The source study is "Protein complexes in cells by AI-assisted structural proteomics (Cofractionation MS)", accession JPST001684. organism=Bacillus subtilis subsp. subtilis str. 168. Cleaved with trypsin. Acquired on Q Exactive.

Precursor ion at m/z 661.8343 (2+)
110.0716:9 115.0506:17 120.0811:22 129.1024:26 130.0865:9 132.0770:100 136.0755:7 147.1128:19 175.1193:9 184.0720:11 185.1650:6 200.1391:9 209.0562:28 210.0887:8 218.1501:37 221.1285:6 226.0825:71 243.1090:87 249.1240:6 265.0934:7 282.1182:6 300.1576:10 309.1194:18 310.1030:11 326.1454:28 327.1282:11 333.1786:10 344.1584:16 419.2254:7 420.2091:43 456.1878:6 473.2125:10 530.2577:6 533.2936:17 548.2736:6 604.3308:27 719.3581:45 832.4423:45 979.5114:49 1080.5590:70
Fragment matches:
m/z 120.0811: imm(F)
m/z 129.1024: y1-H2O
m/z 130.0865: y1-NH3
m/z 147.1128: y1
m/z 200.1391: y2-H2O
m/z 218.1501: y2
m/z 221.1285: int(TF-CO)
m/z 226.0825: b2-NH3
m/z 243.1090: b2
m/z 249.1240: int(TF)
m/z 300.1576: int(LDA)
m/z 326.1454: b3-H2O
m/z 327.1282: b3-NH3
m/z 333.1786: y3
m/z 344.1584: b3
m/z 420.2091: y4
m/z 473.2125: b4-H2O
m/z 533.2936: y5
m/z 604.3308: y6
m/z 719.3581: y7
m/z 832.4423: y8
m/z 979.5114: y9
m/z 1080.5590: y10
Sequence: NQTFLDAISN(deam)AK
Match confidence: confident
Close rivals: none
Modifications: deamidation on N10; Molecular formula: C57H91N15O21; Precursor error: +2.0 ppm; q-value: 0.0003; Source protein: 2,3-bisphosphoglycerate-independent phosphoglycerate mutase (gpmI, P39773); Organism: Bacillus subtilis; Measured neutral mass: 1321.654 Da